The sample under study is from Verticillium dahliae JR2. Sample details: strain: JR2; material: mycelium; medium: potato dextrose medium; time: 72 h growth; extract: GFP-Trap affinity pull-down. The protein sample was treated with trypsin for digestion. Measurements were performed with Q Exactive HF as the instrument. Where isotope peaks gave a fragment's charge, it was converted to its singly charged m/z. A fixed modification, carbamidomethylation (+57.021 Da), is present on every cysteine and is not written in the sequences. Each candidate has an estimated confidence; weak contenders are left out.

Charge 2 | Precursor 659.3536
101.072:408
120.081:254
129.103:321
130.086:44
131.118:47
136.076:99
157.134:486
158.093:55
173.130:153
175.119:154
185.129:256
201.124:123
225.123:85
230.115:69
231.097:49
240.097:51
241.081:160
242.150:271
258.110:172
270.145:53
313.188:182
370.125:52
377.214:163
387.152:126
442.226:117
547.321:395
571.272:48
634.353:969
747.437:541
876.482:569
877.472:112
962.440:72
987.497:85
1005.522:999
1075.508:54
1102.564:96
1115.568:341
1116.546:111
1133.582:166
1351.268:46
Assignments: 101.072 (imm. Q), 157.134 (a2), 158.093 (y1-NH3), 173.130 (int. IS-CO), 175.119 (y1), 185.129 (b2), 201.124 (int. IS), 230.115 (int. QE-CO), 240.097 (int. QE-H2O), 242.150 (int. LQ), 258.110 (int. QE), 313.188 (b3), 377.214 (y3), 387.152 (int. QEE), 442.226 (b4), 547.321 (y5), 571.272 (b5), 634.353 (y6), 747.437 (y7), 876.482 (y8), 1005.522 (y9), 1115.568 (y10-H2O), 1116.546 (y10-NH3), 1133.582 (y10)
Best hit: ALQEEISGLTTR (very strong, 99%)
Elemental formula: C55H96N16O21 | Theoretical neutral mass: 1316.6936 Da | Share of listed intensity explained: 81% | Cleavages seen: 8 of 11 | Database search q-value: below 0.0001 | Observed mass: 1316.693 Da | Order taken from the database: A1-L2, G8-L9